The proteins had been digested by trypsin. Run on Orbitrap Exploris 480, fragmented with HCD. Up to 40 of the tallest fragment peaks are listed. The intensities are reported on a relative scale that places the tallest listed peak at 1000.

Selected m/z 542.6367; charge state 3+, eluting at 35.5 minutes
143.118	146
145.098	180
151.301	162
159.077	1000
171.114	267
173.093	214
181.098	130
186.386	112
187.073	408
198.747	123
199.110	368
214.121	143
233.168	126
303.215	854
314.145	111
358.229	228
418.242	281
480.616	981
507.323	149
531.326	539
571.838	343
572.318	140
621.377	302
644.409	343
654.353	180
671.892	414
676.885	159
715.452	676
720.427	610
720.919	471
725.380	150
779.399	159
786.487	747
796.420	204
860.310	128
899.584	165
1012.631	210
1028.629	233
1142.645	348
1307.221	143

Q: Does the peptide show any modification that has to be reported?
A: No, none.

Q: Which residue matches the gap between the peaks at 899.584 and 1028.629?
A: The residue matching the gap of 129.045 is glutamate (E), residue mass 129.043.

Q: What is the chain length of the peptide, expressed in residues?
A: A total of 15 residues.

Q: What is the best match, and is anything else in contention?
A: DAPTVNELAALIDKR, 0.99

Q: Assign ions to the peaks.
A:
159.077: a2
171.114: int. PT-CO
181.098: int. PT-H2O
187.073: b2
199.110: int. PT
214.121: int. VN
303.215: y2
358.229: y6²⁺
418.242: y3
480.616: y13³⁺
531.326: y4
571.838: y10²⁺
621.377: y11²⁺
644.409: y5
654.353: int. PTVNEL
671.892: y12²⁺
715.452: y6
720.427: y13²⁺
786.487: y7
899.584: y8
1028.629: y9
1142.645: y10